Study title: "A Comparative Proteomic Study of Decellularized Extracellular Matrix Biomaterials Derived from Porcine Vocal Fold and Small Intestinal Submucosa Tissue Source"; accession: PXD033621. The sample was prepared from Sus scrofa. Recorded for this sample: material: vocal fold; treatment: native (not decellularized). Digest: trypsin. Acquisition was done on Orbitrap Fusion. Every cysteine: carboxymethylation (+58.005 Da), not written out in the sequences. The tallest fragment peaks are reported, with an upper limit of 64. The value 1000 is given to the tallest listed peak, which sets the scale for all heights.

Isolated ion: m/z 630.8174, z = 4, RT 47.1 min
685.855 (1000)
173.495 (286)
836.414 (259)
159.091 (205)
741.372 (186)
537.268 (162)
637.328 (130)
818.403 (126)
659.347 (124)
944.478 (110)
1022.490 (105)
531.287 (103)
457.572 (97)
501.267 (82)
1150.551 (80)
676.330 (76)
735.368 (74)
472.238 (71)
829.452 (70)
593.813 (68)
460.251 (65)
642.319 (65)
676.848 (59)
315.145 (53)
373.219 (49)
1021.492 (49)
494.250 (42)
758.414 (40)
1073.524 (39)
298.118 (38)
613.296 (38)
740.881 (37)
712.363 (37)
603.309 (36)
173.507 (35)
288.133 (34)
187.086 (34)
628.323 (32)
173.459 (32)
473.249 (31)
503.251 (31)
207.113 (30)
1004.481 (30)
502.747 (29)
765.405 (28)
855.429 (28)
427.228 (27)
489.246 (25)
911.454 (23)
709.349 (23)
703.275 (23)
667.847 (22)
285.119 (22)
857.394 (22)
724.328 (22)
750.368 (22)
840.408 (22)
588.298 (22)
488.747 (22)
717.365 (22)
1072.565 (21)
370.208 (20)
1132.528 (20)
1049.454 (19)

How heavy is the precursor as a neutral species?
2519.240 Da, the result of (m/z minus 1.00728) times 4.

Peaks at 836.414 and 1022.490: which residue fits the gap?
The peaks are 186.076 apart, matching tryptophan (W) with residue mass 186.079.

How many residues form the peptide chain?
A total of 24 residues.

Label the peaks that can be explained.
159.091 (immonium W), 288.133 (int(TW)), 315.145 (int(WQ)), 370.208 (int(AVQA)), 373.219 (y(3)), 427.228 (int(PSGGK)), 457.572 (y(14)+++), 460.251 (y(4)), 501.267 (b(5)), 502.747 (b(9)-H2O++), 503.251 (b(9)-H2O++ 13C), 531.287 (y(5)), 588.298 (b(6)), 593.813 (y(12)++), 628.323 (y(13)-H2O++), 637.328 (y(13)++), 642.319 (y(6)-NH3), 659.347 (y(6)), 676.848 (y(14)-H2O++), 685.855 (y(14)++), 735.368 (b(7)), 740.881 (y(15)-H2O++), 741.372 (y(15)-NH3++), 758.414 (y(7)), 818.403 (b(8)-H2O), 829.452 (y(8)), 836.414 (b(8)), 944.478 (y(9)), 1004.481 (b(9)-H2O), 1022.490 (b(9)), 1072.565 (y(10)), 1150.551 (b(10))

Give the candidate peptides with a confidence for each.
KSEGVSFTWQPSGGKDAVQASPTR, probability 99%

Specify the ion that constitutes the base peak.
The ion at m/z 685.855 is y(14)++, corresponding to the last 14 residues (PSGGKDAVQASPTR), charge 2+.